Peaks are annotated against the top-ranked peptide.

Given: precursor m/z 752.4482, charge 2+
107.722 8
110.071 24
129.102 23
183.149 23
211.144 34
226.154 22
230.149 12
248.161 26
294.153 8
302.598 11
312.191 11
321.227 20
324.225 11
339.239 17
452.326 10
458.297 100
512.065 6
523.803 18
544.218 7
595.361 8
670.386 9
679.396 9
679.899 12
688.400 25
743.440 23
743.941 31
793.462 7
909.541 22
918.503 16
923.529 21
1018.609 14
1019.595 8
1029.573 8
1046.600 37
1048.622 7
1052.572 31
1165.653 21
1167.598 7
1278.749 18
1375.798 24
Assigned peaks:
248.161	y2 +TK
458.297	y4 +PL
595.361	y5 +H
923.529	y8 +TNL
1052.572	y9 +E
1165.653	y10 +L
1278.749	y11 +L
1375.798	y12 +P
688.400	y12++
226.154	b2 +KP
339.239	b3 +L
452.326	b4 +L
909.541	b8
1046.600	b9 +H
523.803	b9++
679.396	b12++ +PLT
129.102	y1-H2O
230.149	y2-H2O
321.227	b3-H2O
1029.573	b9-NH3
670.386	b12-H2O++
1018.609	a9
743.440	p-H2O++
743.941	p-NH3++
183.149	int. PL-CO
211.144	int. PL
312.191	int. PLT
324.225	int. PLL
110.071	imm(H)
679.899	b12++ isotope
Best candidate: KPLLETNLHPLTK [99%]
Monoisotopic mass: 1502.8821 Da
Precursor error: -0.1 ppm
Bond coverage: 9 of 12
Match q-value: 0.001
Neutral mass: 1502.882 Da
Order not shown by the fragments: T6-L8, P10-L11

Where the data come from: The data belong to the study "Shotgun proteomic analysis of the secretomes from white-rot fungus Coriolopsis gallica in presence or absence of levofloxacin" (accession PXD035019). The biological material was derived from Coriolopsis gallica. Recorded for this sample: strain: CLBE55 (BRFM 3473); material: culture supernatant (secretome); medium: M7 medium with 300 µM CuSO4. The proteins had been digested by trypsin. These spectra were measured on Q Exactive HF.